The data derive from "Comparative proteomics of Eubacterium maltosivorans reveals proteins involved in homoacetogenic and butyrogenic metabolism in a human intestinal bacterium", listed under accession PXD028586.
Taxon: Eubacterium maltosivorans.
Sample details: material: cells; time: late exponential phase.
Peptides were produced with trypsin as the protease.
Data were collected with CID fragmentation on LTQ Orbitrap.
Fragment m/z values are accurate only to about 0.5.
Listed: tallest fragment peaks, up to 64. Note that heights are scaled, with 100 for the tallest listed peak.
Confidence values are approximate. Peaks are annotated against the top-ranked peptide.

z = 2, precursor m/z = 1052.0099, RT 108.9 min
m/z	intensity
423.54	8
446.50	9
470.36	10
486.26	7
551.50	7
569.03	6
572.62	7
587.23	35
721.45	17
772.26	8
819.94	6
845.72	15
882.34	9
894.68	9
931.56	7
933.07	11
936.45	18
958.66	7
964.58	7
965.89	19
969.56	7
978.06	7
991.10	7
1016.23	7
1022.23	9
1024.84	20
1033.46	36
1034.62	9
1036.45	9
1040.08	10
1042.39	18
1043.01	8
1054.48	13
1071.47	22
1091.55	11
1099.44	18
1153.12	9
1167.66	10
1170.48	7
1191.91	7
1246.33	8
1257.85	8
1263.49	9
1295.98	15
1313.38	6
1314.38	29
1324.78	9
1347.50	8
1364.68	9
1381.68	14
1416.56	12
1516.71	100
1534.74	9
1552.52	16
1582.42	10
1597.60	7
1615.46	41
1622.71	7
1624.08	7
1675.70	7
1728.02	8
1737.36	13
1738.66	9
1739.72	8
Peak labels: y7 = 721.45, y9 = 936.45, y10 = 1099.44, y11 = 1170.48, y13 = 1314.38, y15 = 1516.71, y16 = 1615.46, y19^2 = 965.89, b6 = 587.23, b12 = 1167.66, b16 = 1552.52, b18 = 1738.66, y16-H2O = 1597.60, b6-H2O = 569.03, b8-NH3 = 772.26, b16-H2O = 1534.74, precursor-H2O^2 = 1043.01, b18 isotope = 1739.72
Peptide call: TAAMLVN[+0.9840]SGSAYSQGLADAFK
How sure: 0.95
Modified residues: deamidation on N7 | Error: +3.0 ppm | Bonds covered: 10 of 20 | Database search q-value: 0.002 | Protein match: Amino acid-binding protein (CPZ25_019040, A0A4P9CEZ6) | Residues: 177-197 | Order not fixed by the main ion series: T1-A2, A3-L5, N7-S8, G9-S10, S13-Q14, G15-L16, A17-D18, A19-K21